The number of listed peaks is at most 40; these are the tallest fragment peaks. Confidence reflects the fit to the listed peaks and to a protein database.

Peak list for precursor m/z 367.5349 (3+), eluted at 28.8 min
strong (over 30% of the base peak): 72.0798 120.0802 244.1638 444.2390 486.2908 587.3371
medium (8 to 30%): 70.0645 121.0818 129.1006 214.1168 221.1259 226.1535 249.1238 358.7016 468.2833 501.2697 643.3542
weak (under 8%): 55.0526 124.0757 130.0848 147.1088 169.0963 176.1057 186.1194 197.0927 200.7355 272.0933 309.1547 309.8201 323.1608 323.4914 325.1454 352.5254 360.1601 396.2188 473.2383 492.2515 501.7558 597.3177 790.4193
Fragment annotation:
  70.0645 imm. P
  72.0798 imm. V
  120.0802 imm. F
  121.0818 imm. F isotope
  197.0927 b(2)-NH3
  214.1168 b(2)
  226.1535 int(KP)
  444.2390 y(8)²⁺
  492.2515 y(9)-H2O²⁺
  501.2697 y(9)²⁺
  643.3542 y(6)
  790.4193 y(7)
Suggested sequence: VNPFGDAKPR 90%
Modified residues: none | Elemental formula: C49H77N15O14 | Calculated mass: 1099.5774 Da | Matched intensity: 50% | Bond coverage: 4 of 9 | Source protein: GDSL esterase/lipase (L484_027679, W9RCN6) | Position in protein: 291-300 | Measured neutral mass: 1099.583 Da | Residues the ladder does not order: G5-R10

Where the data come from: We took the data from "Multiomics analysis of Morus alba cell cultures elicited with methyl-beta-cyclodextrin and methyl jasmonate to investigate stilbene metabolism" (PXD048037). Material from Morus alba was analysed. Recorded for this sample: material: suspension culture cells; extract: total protein, phenol extraction, tryptic digest. Protease: trypsin. Mass spectrometer: 6550 iFunnel Q-TOF LC/MS. Fragmentation method: CID.